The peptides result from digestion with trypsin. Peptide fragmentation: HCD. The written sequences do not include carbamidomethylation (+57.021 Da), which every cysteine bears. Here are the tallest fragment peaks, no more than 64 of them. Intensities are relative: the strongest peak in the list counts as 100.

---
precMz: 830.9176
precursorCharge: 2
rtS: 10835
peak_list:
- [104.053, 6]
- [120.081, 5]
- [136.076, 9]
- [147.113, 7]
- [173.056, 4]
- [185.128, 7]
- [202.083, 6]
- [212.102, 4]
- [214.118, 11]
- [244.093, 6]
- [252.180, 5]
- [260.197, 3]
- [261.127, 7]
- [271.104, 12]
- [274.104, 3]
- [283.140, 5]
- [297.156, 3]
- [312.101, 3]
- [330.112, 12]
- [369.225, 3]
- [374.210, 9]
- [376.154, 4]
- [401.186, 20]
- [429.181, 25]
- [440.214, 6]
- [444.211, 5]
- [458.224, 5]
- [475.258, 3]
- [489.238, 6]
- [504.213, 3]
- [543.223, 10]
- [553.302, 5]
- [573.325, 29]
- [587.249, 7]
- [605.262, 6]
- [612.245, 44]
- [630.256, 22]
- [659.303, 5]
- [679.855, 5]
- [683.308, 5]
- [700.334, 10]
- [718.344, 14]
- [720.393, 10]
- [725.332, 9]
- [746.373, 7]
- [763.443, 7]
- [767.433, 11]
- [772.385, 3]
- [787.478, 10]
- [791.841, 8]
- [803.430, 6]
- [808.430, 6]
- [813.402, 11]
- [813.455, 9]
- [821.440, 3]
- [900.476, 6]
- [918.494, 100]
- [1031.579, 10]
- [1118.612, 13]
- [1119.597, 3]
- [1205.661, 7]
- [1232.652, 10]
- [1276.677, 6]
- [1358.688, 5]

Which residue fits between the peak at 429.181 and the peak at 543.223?
The peaks are 114.042 apart, matching asparagine (N) with residue mass 114.043.

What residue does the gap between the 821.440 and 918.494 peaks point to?
A residue mass of 97.053, that of proline (P), matches the observed gap of 97.054.

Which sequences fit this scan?
[-17.0265]-QSMVNSLPTFPTDIK (99%)

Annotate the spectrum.
y8 = 918.49, b6-H2O = 612.25, y5 = 573.33, b4 = 429.18, b6 = 630.26, a4 = 401.19, y10 = 1118.61, b3 = 330.11, VN internal = 214.12, b5 = 543.22, y11 = 1232.65, y9 = 1031.58, y6 = 720.39, b7-H2O = 725.33, y1 = 147.11, NS internal = 202.08, immonium M = 104.05, y7-H2O = 803.43, y8-H2O = 900.48, PTFPTD internal = 659.30, immonium F = 120.08, y7 = 821.44, y2 = 260.20, b3-H2O = 312.10

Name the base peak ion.
The peak at m/z 918.494 is y8: the last 8 residues (PTFPTDIK), charge 1+.

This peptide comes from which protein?
CREB-binding protein (CREBBP, Q92793), residues 301 to 315.

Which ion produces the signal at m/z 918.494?
Ion: y8. m/z: 918.494. Corresponds to the last 8 residues (PTFPTDIK), charge 1+.